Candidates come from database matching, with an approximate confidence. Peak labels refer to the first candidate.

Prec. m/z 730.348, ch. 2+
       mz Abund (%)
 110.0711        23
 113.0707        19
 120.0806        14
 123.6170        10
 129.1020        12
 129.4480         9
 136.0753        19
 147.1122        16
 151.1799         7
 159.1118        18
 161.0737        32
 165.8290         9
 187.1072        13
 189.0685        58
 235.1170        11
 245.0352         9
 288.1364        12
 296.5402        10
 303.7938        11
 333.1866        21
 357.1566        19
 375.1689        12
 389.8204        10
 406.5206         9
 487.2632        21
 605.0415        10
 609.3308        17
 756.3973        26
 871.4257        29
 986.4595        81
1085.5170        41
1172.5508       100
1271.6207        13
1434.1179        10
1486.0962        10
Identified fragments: 333.1866 (y3 +GTR), 609.3308 (y5 +YI), 756.3973 (y6 +F), 871.4257 (y7 +D), 986.4595 (y8 +D), 1085.5170 (y9 +V), 1172.5508 (y10 +S), 1271.6207 (y11 +V), 189.0685 (b2 +GM), 288.1364 (b3 +V), 375.1689 (b4 +S), 357.1566 (b4-H2O), 161.0737 (a2), 159.1118 (internal-VS-CO), 187.1072 (internal-VS), 120.0806 (Imm-F), 136.0753 (Imm-Y)
Ranked matches:
* GMVSVDDFYIGTR	0.99
Modified residues: none
Formula: C64H98N16O21S
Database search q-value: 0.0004
Source protein: dihydropyrimidinase (LOC116307765, A0A6P8JAU8)
Residues: 76-88
Observed mass: 1458.681 Da
Peptide ends: one end was not made by the enzyme

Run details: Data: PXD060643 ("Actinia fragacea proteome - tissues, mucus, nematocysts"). The analysed material came from Actinia fragacea. Conditions of this sample: extract: SDT buffer protein extract, trypsin digest. Protease: trypsin. Instrument for these spectra: Q Exactive HF.